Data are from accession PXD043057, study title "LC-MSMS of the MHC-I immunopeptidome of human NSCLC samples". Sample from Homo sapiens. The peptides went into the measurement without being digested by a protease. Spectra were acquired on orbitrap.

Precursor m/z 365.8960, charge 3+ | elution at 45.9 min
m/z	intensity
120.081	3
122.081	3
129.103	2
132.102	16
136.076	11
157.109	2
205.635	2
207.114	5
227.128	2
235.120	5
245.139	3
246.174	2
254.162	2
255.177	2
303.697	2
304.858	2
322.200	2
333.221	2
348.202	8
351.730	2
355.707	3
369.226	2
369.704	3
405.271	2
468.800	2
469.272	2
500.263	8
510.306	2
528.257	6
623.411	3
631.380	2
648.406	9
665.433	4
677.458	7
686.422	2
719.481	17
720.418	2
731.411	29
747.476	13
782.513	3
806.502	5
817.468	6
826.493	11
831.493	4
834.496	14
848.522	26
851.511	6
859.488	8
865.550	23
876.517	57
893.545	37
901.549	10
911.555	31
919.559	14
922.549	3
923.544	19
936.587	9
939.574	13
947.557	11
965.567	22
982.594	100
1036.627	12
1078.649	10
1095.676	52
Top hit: RPRVRVEAL (prob. 0.99)
Molecular formula: C47H86N18O12; Monoisotopic mass: 1094.6673 Da; Bond coverage: 6 of 8; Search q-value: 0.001
Peak identities: 132.102 is y1, 205.635 is b3²⁺, 254.162 is b2, 333.221 is b5²⁺, 648.406 is b5-NH3, 665.433 is b5, 686.422 is y6, 747.476 is b6-NH3, 865.550 is a7, 876.517 is b7-NH3, 893.545 is b7, 922.549 is y8-NH3, 939.574 is y8, 947.557 is b8-NH3, 1095.676 is prec